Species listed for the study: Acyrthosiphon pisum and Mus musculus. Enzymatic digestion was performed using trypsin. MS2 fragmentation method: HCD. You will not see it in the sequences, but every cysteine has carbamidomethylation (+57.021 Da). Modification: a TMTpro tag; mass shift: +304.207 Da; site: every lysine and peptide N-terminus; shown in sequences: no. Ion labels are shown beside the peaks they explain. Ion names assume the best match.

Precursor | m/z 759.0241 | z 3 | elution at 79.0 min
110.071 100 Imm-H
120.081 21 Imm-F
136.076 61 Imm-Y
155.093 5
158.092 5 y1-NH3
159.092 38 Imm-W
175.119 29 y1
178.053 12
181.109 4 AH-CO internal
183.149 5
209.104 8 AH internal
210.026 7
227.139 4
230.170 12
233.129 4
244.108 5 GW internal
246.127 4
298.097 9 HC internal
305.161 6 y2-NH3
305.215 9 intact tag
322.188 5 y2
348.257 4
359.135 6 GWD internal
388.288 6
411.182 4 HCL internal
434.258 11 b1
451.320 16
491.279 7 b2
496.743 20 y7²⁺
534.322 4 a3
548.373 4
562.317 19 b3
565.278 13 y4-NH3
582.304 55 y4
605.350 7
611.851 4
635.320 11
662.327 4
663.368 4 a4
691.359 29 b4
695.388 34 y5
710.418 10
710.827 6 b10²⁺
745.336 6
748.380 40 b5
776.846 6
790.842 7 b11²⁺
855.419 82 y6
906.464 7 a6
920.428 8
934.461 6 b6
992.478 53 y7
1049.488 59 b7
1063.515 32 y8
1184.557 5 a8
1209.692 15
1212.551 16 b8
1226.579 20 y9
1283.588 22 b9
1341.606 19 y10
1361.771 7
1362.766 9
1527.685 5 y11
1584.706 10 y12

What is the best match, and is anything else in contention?
EGAEGWDYAHCLPYFR
Assignment confidence: 99%

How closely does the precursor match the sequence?
The m/z should be 759.0236 in theory, so the error is +0.7 ppm.